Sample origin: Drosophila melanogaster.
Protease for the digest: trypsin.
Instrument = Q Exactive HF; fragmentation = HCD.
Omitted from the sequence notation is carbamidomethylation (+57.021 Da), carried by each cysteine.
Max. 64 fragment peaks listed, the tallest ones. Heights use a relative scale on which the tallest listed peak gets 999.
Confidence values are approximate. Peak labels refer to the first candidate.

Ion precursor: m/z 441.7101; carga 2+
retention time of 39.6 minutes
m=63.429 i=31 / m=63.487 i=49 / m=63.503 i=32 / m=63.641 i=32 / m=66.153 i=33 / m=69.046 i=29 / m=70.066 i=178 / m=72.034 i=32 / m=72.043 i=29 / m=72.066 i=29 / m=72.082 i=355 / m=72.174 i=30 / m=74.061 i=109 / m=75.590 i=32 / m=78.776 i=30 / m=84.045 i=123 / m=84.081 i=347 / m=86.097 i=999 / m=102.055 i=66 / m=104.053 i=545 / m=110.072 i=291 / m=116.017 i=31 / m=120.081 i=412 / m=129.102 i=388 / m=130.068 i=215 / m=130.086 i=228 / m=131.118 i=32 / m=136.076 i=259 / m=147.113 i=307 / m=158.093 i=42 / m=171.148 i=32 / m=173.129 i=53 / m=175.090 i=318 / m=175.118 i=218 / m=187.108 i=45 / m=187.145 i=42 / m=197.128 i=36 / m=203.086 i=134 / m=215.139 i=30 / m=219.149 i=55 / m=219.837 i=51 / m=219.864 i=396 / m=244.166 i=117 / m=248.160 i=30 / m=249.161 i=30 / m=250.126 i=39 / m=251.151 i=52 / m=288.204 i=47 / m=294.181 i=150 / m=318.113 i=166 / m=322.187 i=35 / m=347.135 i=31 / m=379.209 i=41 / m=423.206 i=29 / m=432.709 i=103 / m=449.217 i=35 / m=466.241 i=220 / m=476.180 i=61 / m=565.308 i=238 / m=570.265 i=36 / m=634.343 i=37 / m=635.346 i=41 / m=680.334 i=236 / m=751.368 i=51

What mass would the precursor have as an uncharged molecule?
First m/z − 1.00728, then × 2: 881.406 Da.

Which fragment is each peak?
175.118	y1 +R
322.187	y2 +F
379.209	y3 +G
466.241	y4 +S
565.308	y5 +V
680.334	y6 +D
751.368	y7 +A
203.086	b2 +MA
318.113	b3 +D
158.093	y1-NH3
449.217	y4-NH3
175.090	a2
432.709	precursor-H2O++
72.082	imm. V
104.053	imm. M
120.081	imm. F

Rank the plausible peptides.
MADVSGFR - 0.99

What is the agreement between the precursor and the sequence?
Calculation gives m/z 441.7105, hence an error of -1.0 ppm.

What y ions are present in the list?
y1, y2, y3, y4, y5, y6 and y7.

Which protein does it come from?
Protein seele (sel, Q7JXF7), residues 49 to 56.